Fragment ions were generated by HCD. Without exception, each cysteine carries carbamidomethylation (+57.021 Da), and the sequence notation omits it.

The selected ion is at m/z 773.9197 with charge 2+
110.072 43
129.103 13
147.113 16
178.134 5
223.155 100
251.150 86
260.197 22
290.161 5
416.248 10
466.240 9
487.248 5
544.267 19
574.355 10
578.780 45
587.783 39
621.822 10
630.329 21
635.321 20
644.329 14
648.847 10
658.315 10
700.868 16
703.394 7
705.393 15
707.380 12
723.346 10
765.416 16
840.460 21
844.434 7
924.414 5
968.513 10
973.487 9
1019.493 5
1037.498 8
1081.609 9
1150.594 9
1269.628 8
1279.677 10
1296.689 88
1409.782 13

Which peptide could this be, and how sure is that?
HISQLQHENSILK - near certain

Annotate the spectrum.
110.072 [immonium H]; 129.103 [y1-H2O+]; 147.113 [y1+]; 223.155 [a2+]; 251.150 [b2+]; 260.197 [y2+]; 466.240 [b4+]; 487.248 [b8++]; 544.267 [b9++]; 574.355 [y5+]; 578.780 [b10-H2O++]; 587.783 [b10++]; 635.321 [b11-H2O++]; 644.329 [b11++]; 648.847 [y11++]; 700.868 [b12++]; 703.394 [y6+]; 705.393 [y12++]; 707.380 [b6+]; 765.416 [prec-NH3++]; 840.460 [y7+]; 844.434 [b7+]; 968.513 [y8+]; 973.487 [b8+]; 1081.609 [y9+]; 1269.628 [b11-H2O+]; 1279.677 [y11-NH3+]; 1296.689 [y11+]; 1409.782 [y12+]

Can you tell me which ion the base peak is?
The ion observed at m/z 223.155 is a2+. It represents the first 2 residues (HI), charge 1+, minus CO.